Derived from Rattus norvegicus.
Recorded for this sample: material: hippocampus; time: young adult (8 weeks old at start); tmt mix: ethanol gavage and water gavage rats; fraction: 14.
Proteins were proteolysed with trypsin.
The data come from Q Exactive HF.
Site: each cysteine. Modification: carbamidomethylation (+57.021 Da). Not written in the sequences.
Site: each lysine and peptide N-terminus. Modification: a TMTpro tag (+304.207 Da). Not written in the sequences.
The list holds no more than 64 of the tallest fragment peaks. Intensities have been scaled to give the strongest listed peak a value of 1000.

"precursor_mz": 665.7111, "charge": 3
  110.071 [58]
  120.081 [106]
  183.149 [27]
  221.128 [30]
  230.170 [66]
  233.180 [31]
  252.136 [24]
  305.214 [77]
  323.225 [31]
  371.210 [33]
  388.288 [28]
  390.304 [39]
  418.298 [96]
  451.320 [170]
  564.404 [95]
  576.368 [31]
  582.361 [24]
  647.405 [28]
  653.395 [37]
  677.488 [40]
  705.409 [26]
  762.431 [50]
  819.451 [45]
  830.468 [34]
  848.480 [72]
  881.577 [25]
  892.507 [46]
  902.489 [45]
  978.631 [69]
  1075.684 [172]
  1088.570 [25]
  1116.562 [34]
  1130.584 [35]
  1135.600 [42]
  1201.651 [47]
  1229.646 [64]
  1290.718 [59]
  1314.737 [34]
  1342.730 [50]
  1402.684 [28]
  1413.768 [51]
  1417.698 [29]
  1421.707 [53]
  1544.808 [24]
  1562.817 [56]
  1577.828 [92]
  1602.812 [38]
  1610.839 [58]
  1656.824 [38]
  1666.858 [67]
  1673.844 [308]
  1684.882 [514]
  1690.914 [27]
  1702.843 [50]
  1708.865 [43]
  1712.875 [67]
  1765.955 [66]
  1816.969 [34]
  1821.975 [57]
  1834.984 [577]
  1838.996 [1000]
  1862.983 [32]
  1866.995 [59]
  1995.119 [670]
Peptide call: no reliable match
Neutral mass: 1994.111 Da